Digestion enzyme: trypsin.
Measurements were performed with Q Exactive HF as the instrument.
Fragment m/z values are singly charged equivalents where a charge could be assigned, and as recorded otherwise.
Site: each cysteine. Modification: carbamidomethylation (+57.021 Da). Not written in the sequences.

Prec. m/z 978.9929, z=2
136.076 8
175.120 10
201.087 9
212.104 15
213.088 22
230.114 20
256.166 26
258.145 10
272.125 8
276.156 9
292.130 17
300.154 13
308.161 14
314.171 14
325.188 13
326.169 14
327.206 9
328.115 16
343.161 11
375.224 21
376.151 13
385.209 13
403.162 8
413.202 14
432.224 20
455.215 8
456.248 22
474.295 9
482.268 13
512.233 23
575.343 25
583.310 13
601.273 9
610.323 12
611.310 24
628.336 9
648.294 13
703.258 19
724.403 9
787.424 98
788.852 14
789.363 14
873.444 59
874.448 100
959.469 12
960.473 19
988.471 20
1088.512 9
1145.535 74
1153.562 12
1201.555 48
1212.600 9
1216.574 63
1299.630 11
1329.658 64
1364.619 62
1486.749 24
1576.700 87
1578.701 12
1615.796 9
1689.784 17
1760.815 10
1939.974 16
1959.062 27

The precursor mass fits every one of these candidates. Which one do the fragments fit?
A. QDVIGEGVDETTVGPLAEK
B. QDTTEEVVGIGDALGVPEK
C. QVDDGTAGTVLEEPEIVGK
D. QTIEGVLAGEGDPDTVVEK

Option D. Match counts for b and y ions: 3 for A, 1 for B, 1 for C and 12 for D.

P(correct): 0.99
Identified fragments: y2+ at 276.156; y3+ at 375.224; y4+ at 474.295; y5+ at 575.343; y7+ at 787.424; y9+ at 959.469; y10+ at 1088.512; y11+ at 1145.535; y12+ at 1216.574; y13+ at 1329.658; b2+ at 230.114; b6+ at 628.336; y2-H2O+ at 258.145; b2-H2O+ at 212.104; b2-NH3+ at 213.088; b3-H2O+ at 325.188; b3-NH3+ at 326.169; b4-NH3+ at 455.215; b5-NH3+ at 512.233; b6-H2O+ at 610.323; b6-NH3+ at 611.310; internal IEG at 300.154; internal DPD at 328.115; internal PDTV at 413.202